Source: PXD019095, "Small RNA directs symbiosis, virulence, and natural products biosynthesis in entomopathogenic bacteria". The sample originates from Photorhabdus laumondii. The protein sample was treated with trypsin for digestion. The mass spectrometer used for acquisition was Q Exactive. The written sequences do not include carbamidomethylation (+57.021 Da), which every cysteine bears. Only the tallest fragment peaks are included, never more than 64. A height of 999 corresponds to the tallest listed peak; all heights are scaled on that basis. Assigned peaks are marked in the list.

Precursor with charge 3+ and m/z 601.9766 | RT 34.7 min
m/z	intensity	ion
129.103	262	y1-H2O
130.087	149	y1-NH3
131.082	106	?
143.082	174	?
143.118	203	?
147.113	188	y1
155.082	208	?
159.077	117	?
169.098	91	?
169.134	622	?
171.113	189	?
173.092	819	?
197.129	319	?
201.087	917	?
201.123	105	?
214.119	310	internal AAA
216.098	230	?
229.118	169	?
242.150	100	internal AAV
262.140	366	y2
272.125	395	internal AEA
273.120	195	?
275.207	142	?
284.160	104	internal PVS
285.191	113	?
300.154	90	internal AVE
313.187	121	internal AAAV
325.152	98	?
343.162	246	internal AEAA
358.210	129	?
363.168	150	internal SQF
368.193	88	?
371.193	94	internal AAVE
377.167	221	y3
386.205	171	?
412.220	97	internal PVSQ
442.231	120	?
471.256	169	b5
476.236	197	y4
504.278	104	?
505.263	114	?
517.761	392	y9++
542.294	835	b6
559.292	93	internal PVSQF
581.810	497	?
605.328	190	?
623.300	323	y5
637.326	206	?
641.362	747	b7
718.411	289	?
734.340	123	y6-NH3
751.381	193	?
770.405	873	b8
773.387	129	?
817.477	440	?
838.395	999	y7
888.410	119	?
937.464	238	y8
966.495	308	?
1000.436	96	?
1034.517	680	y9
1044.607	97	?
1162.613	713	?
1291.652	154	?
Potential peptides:
1. KAEAAAVEPVSQFVDDK (confidence 99%)
Modified residues: none | Molecular formula: C79H126N20O28 | Mass error: +1.6 ppm | Bonds covered: 11 of 16 | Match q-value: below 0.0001